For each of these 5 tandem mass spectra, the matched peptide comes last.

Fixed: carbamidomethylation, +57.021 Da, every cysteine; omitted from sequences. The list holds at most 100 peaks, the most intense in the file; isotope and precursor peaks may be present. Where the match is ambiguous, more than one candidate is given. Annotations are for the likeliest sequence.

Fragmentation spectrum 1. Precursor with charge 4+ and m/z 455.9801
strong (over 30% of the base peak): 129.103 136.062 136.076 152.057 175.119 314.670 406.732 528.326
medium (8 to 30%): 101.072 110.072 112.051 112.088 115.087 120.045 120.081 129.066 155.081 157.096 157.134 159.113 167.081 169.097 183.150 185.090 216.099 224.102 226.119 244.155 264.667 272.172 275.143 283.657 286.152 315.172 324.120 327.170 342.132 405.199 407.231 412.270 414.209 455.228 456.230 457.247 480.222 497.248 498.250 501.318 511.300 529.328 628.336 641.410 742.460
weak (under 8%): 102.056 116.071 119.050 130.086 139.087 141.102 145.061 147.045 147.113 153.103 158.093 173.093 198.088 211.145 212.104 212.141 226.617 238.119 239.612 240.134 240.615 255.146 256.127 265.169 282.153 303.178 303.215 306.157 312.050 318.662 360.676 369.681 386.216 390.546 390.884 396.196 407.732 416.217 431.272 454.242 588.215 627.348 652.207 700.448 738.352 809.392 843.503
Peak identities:
  528.326 y4
  175.119 y1
  497.248 b4-98
  264.667 y4^2
  529.328 y4+i
  414.209 b3
  286.152 b2
  101.072 immonium Q
  742.460 y6
  112.088 immonium R-17
  511.300 y4-17
  405.199 b8-98^2
  641.410 y5
  216.099 int. SGA
  498.250 b4-98+i
  843.503 y7
  809.392 b8-98
  369.681 b7-98^2
  431.272 y3
  198.088 int. SGA-18
  303.215 y2
  158.093 y1-17
  265.169 y4^2+i
  386.216 a3
  102.056 immonium E
  396.196 b3-18
  738.352 b7-98
Candidate: REQT(+79.97)PSGAATTIPQKR (85%); else REQTPS(+79.97)GAATTIPQKR (15%)
Localization is not certain.

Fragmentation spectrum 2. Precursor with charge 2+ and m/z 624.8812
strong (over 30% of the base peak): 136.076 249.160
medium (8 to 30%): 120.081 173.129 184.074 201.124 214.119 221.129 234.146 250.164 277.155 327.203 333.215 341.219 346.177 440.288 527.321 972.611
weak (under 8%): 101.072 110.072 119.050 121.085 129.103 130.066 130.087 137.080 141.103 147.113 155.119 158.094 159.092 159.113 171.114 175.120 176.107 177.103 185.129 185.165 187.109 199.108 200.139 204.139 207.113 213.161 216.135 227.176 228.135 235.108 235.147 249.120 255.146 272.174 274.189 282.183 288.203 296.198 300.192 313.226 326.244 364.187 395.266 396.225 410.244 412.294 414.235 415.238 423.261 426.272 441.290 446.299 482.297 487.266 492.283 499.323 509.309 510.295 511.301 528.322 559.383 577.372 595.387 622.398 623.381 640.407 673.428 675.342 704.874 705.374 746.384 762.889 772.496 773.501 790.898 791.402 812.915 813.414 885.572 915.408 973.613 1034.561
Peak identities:
  136.076 immonium Y
  249.160 a2
  327.203 int. IVN
  277.155 b2
  333.215 y3
  972.611 y9
  201.124 int. IS
  346.177 b3-18
  214.119 int. VN
  173.129 int. IS-28
  234.146 y2
  440.288 int. IVNL
  250.164 a2+i
  341.219 int. NLI
  446.299 y4
  772.496 y7
  414.235 int. SIVN
  673.428 y6
  129.103 y1-18
  228.135 int. NL
  147.113 y1
  137.080 immonium Y+i
  364.187 b3
  300.192 int. SIV
  973.613 y9+i
  185.165 int. IV-28
  130.087 y1-17
  559.383 y5
  200.139 int. NL-28
  213.161 int. IV
  187.109 int. VS
  773.501 y7+i
  282.183 int. SIV-18
  159.113 int. VS-28
  216.135 y2-18
  885.572 y8
  235.147 y2+i
  441.290 int. IVNL+i
  227.176 int. LI
  326.244 int. LIV
  415.238 int. SIVN+i
Candidate: YISIVNLIVSK (99%)

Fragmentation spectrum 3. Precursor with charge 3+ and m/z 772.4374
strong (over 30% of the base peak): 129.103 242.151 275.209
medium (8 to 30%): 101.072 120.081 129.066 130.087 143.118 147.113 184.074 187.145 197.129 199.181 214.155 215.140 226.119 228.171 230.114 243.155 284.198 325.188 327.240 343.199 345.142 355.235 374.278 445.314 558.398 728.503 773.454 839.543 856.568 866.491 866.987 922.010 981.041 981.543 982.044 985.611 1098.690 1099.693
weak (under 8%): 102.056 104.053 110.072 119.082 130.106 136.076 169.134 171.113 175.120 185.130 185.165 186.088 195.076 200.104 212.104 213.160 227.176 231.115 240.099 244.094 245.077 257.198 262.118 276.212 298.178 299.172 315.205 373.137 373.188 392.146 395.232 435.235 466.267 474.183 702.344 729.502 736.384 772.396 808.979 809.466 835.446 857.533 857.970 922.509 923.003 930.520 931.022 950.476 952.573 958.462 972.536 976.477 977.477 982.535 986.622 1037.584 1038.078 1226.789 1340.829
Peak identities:
  129.103 y1-18
  242.151 b3
  275.209 y2
  120.081 immonium F
  981.041 y17^2
  147.113 y1
  230.114 int. TQ
  445.314 y4
  981.543 y17^2+i
  1098.690 y10
  197.129 int. IT-18
  985.611 y9
  327.240 a4
  143.118 int. GI-28
  215.140 int. IT
  199.181 int. II-28
  728.503 y7
  374.278 y3
  355.235 b4
  228.171 int. VK
  130.087 y1-17
  325.188 int. ITQ-18
  345.142 int. TQD
  101.072 a2
  558.398 y5
  866.491 y15^2
  243.155 b3+i
  214.155 a3
  284.198 int. GII
  982.044 y17^2+2i
  1099.693 y10+i
  187.145 int. IT-28
  343.199 int. ITQ
  856.568 y8
  922.010 y16-17^2
  866.987 y15^2+i
  129.066 b2
  839.543 y8-17
  257.198 y2-18
  986.622 y9+i
  171.113 int. GI
  262.118 int. FN
  1038.078 y18^2+i
  922.509 y16-17^2+i
  227.176 int. II
  474.183 int. TQDE
  1037.584 y18^2
  130.106 y1-18+i
  245.077 int. DE
  244.094 int. QD
  373.137 int. QDE
  923.003 y16-17^2+2i
  186.088 int. QG
  972.536 y17-17^2
  808.979 y14^2
  931.022 y16^2+i
  299.172 int. QGL
  212.104 int. TQ-18
  102.056 immonium E
  1226.789 y11
  185.130 int. LA
  1340.829 y12
  930.520 y16^2
  276.212 y2+i
  392.146 int. DEF
  729.502 y7+i
  231.115 int. TQ+i
  958.462 b9-17
  857.970 y15-17^2
Candidate: AGIITQDEFNKLEQGLLAVKK (99%)

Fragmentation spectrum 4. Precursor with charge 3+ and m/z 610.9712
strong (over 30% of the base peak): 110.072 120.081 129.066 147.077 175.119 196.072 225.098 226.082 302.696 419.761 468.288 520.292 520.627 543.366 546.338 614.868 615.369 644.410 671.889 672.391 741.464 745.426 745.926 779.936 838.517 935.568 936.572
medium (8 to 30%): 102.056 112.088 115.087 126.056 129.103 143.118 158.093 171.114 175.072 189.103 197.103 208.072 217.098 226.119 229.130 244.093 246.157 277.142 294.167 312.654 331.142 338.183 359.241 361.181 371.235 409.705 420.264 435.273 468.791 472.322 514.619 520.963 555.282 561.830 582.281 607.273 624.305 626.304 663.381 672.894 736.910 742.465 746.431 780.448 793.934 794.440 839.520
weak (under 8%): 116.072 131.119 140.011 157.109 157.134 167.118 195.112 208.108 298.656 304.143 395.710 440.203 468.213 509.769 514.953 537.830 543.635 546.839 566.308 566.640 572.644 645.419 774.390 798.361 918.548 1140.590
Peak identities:
  745.426 y13^2
  935.568 y9
  175.119 y1
  741.464 y7
  419.761 y8^2
  745.926 y13^2+i
  936.572 y9+i
  671.889 y12^2
  468.288 y9^2
  614.868 y11^2
  110.072 immonium H
  546.338 y10^2
  120.081 immonium F
  543.366 y5
  672.391 y12^2+i
  838.517 y8
  615.369 y11^2+i
  644.410 y6
  147.077 a2
  779.936 y14-98^2
  742.465 y7+i
  472.322 y4
  420.264 y8^2+i
  359.241 y3
  746.431 y13^2+2i
  371.235 y7^2
  112.088 immonium R-17
  468.791 y9^2+i
  294.167 int. HR
  175.072 b2
  555.282 int. FNHR
  158.093 y1-17
  246.157 y2
  244.093 b3-98
  229.130 y2-17
  672.894 y12^2+2i
  839.520 y8+i
  736.910 y13-17^2
  663.381 y12-17^2
  546.839 y10^2+i
  157.109 y1-18
  167.118 int. PP-28
  645.419 y6+i
  918.548 y9-17
  798.361 b7-98
  537.830 y10-17^2
  195.112 int. PP
Candidate: SSS(+79.97)FNHRPPPTALLAR (85%); else SS(+79.97)SFNHRPPPTALLAR (10%); else S(+79.97)SSFNHRPPPTALLAR (5%)
Localization is not certain.

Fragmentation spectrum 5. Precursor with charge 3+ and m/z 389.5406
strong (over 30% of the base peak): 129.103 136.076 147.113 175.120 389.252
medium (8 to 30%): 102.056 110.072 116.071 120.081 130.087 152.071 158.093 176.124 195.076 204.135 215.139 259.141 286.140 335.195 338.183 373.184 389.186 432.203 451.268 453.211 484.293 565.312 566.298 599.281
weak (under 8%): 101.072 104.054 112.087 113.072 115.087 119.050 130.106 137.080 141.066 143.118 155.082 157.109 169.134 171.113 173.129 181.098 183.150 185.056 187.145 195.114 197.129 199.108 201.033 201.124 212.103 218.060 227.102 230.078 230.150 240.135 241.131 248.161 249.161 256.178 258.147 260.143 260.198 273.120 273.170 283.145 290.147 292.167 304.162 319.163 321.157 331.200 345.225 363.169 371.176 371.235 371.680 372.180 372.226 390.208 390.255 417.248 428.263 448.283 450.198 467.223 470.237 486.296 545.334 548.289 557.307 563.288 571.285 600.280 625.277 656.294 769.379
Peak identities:
  129.103 y1-18
  136.076 immonium Y
  147.113 y1
  130.087 y1-17
  335.195 y3
  116.071 y2-17^2
  137.080 immonium Y+i
  545.334 y5
  230.078 b2
  130.106 y1-18+i
  230.150 y2-18
  248.161 y2
  448.283 y4
  273.170 y5^2
Candidate: DNYKTPISTK (99%)

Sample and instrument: The specimen is from Neurospora crassa. The proteins underwent trypsin digestion. The instrument used was Q Exactive.